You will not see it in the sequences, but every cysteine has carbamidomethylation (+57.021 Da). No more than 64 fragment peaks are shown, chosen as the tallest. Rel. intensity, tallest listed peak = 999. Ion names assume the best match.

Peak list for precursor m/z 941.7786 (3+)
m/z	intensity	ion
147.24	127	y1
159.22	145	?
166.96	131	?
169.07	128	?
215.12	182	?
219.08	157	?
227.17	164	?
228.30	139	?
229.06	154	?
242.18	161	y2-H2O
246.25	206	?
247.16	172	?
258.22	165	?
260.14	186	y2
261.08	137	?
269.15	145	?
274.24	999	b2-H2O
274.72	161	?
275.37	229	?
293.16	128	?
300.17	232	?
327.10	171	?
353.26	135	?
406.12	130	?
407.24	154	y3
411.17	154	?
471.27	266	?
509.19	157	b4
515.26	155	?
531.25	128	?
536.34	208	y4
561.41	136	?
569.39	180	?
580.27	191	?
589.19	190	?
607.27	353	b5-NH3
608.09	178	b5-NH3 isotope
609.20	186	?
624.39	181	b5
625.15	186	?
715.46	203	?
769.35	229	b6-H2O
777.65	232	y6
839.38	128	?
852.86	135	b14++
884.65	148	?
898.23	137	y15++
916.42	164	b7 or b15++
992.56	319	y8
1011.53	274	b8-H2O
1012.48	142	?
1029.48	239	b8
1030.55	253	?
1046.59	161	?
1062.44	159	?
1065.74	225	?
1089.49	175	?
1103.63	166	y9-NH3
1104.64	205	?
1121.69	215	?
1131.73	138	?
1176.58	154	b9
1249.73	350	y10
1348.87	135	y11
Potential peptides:
* QYCGDYELFVEAVEQNTLQEFLK: high
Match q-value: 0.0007; Cleavage: one end was not made by the enzyme

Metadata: Cleaved with trypsin. Fragment ions were generated by HCD. Fragment tolerance: 0.5 m/z.